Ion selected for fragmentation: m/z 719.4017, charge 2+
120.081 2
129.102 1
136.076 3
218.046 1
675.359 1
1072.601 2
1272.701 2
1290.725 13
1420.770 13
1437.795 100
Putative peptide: RYVQQLQRLSF (prob. 90%)
Modified residues: none; Precursor mass error: +0.0 ppm; Bond coverage: 3 of 10; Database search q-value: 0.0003; Observed mass: 1436.789 Da; Order taken from the database: R1-Q5, L6-R8, L9-S10
Annotated peaks: {"120.081": "imm F", "136.076": "imm Y", "675.359": "b5", "1072.601": "b8", "1272.701": "b10", "1437.795": "precursor"}

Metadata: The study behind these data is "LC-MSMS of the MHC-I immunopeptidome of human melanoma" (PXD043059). The sample originates from Homo sapiens. Conditions of this sample: extract: MHC class I immunoprecipitated peptides. Sample preparation did not include digestion with a protease. The experiment used orbitrap as its mass spectrometer.